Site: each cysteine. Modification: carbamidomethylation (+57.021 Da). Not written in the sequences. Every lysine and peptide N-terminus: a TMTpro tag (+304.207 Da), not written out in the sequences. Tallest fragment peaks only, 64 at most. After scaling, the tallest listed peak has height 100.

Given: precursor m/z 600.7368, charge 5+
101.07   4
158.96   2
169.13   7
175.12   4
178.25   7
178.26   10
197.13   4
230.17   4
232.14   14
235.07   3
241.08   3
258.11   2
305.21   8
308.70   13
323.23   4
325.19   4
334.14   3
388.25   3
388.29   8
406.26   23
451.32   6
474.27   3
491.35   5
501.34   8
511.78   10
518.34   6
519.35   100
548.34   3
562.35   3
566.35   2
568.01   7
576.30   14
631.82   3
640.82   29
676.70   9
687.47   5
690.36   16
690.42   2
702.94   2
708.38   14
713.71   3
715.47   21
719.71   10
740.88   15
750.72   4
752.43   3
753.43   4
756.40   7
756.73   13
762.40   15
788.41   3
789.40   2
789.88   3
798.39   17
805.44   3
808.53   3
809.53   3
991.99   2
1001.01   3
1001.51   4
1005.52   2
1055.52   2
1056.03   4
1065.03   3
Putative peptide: TLPVQEKDTVEESARPHLEGR
Estimated probability: 99%
Modifications: only the fixed ones
Chemical formula: C117[13C]14H217N33[15N]4O42
Theoretical neutral mass: 2998.6333 Da
Intensity explained: 73%
Cleavages seen: 15 of 20
Observed mass: 2998.648 Da
Order not fixed by the main ion series: P3-V4, S13-R15, P16-H17, L18-E19
Labelled peaks:
175.12: y1
232.14: y2
474.27: y4
708.38: y6
511.78: y9(2+)
576.30: y10(2+)
640.82: y11(2+)
690.36: y12(2+)
740.88: y13(2+)
798.39: y14(2+)
676.70: y15(3+)
719.71: y16(3+)
762.40: y17(3+)
406.26: b1
519.35: b2
715.47: b4
702.94: b7(2+)
1005.52: y9-NH3
631.82: y11-H2O(2+)
789.40: y14-H2O(2+)
789.88: y14-NH3(2+)
501.34: b2-H2O
491.35: a2
687.47: a4
169.13: PV-CO internal
197.13: PV internal
258.11: QE internal
325.19: PVQ internal
548.34: KD internal
562.35: EK internal
690.42: QEK internal
805.44: QEKD internal
101.07: imm(Q)
305.21: tag ion

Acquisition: Sample origin: Mus musculus. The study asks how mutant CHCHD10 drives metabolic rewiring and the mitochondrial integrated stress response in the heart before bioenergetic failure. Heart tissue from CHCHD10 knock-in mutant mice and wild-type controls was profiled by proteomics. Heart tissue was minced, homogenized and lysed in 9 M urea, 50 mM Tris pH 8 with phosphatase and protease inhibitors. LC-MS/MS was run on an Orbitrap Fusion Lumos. Recorded for this sample: material: heart. Enzymatic digestion was performed using trypsin. Mass spectrometer Orbitrap Fusion Lumos, fragmentation HCD.